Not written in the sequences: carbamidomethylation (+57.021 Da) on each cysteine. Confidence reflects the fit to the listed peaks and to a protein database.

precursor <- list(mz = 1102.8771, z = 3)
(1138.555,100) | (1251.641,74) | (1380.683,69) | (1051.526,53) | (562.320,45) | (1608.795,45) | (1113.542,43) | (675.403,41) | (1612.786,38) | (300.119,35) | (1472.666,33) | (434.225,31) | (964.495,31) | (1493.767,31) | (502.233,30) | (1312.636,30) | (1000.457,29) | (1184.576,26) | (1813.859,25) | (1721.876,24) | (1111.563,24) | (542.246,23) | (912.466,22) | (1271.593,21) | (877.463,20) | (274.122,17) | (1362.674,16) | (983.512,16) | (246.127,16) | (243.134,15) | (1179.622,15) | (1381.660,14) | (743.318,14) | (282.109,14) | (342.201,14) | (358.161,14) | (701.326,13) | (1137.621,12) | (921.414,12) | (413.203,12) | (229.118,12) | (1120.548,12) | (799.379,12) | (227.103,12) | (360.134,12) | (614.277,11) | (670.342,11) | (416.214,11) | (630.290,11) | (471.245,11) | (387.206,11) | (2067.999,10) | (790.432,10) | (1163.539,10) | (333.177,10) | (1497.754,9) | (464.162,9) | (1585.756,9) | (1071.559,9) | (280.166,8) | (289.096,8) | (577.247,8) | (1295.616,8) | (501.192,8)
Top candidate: SNPSDLEKEIAQCLLDIELSSSSDIKTDAK
ID confidence: high, 99%
Molecular formula: C138H232N36O55S
Theoretical neutral mass: 3305.6184 Da
Mass error: -2.7 ppm
Intensity explained: 80%
Bonds covered: 22 of 29
Protein's organism: Plasmodium falciparum
Measured neutral mass: 3305.609 Da
Annotated peaks:
229.118 → int DL
243.134 → int LE
246.127 → int CL-CO
274.122 → int CL
282.109 → b(3)-NH3
289.096 → int QC
300.119 → int PSD
333.177 → y(3)
342.201 → int LLD
358.161 → int DLE
360.134 → int AQC
387.206 → y(7)-NH3^2
413.203 → int PSDL
416.214 → y(4)-H2O
434.225 → y(4)
471.245 → int LDIE
501.192 → b(5)
502.233 → int CLLD
542.246 → int PSDLE
562.320 → y(5)
614.277 → b(6)
670.342 → int PSDLEK
675.403 → y(6)
743.318 → b(7)
790.432 → y(7)
877.463 → y(8)
964.495 → y(9)
1000.457 → b(9)
1051.526 → y(10)
1113.542 → b(10)
1120.548 → y(11)-H2O
1138.555 → y(11)
1184.576 → b(11)
1251.641 → y(12)
1295.616 → b(12)-NH3
1312.636 → b(12)
1362.674 → y(13)-H2O
1380.683 → y(13)
1472.666 → b(13)
1493.767 → y(14)
1585.756 → b(14)
1608.795 → y(15)
1721.876 → y(16)
1813.859 → b(16)

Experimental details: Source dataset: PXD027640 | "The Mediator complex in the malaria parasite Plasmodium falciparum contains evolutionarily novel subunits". Source organism: Plasmodium falciparum 3D7. Conditions of this sample: strain: 3D7; genotype: PfMed31 HA-tagged; treatment: bait: PfMed31-HA. Enzymatic digestion was performed using trypsin. Spectrometer: Q Exactive.